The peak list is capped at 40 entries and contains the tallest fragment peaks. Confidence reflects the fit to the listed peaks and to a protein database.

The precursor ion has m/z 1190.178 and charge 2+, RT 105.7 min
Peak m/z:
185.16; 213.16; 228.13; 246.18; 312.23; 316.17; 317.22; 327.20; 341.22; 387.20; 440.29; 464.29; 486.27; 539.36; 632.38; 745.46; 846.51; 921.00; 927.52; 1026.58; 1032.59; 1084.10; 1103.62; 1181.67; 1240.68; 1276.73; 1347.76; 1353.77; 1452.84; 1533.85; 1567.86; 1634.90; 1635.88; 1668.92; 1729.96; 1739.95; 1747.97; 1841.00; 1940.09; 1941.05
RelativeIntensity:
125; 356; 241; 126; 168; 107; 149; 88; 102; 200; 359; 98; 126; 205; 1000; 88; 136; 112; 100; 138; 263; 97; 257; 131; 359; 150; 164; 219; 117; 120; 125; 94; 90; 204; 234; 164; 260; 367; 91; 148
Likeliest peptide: VLVQVTATDVIHAWTIPAFAVK (0.99)
Elemental formula: C113H179N27O29
Monoisotopic mass: 2378.3362 Da
Intensity explained: 96%
Cleavages seen: 18 of 21
Peaks accounted for:
a2	185.16
b2	213.16
int(VQ)	228.13
y2	246.18
b3	312.23
int(PAF)	316.17
y3	317.22
int(VQV)	327.20
int(LVQ)	341.22
int(PAFA)	387.20
b4	440.29
y4	464.29
int(PAFAV)	486.27
b5	539.36
y6	632.38
y7	745.46
y8	846.51
y17++	921.00
b9	927.52
b10	1026.58
y9	1032.59
y20++	1084.10
y10	1103.62
precursor-NH3++	1181.67
y11	1240.68
b12	1276.73
b13	1347.76
y12	1353.77
y13	1452.84
b14	1533.85
y14	1567.86
b15	1634.90
y15	1668.92
b16-H2O	1729.96
y16	1739.95
b16	1747.97
y17	1841.00

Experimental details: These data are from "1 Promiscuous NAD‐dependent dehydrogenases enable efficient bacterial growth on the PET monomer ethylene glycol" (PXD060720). Sample species: Paracoccus denitrificans SD1. Conditions of this sample: material: cells. Proteolytic enzyme: trypsin. Measured on Orbitrap Exploris 480 (HCD).